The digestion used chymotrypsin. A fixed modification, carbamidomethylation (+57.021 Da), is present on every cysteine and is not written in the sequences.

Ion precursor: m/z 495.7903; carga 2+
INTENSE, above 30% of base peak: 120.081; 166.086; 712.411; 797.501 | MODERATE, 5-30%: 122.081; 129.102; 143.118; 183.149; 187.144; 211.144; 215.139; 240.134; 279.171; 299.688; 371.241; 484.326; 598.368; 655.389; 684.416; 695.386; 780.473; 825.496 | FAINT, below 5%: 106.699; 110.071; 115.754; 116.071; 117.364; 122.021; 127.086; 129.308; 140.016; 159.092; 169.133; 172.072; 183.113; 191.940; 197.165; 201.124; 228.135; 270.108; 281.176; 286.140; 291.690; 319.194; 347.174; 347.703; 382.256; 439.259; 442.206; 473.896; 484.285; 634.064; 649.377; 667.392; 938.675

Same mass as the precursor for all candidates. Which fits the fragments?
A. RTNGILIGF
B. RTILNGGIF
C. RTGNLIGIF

It's B: RTILNGGIF.

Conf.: confident
Ions assigned: 166.086 y1, 279.171 y2, 371.241 b3, 484.326 b4, 598.368 b5, 299.688 b5^2+, 655.389 b6, 712.411 b7, 825.496 b8, 319.194 b6-H2O^2+, 695.386 b7-NH3, 347.703 b7-H2O^2+, 684.416 a7, 797.501 a8, 172.072 internal-NG, 187.144 internal-TI-CO, 215.139 internal-TI, 228.135 internal-LN, 120.081 imm. F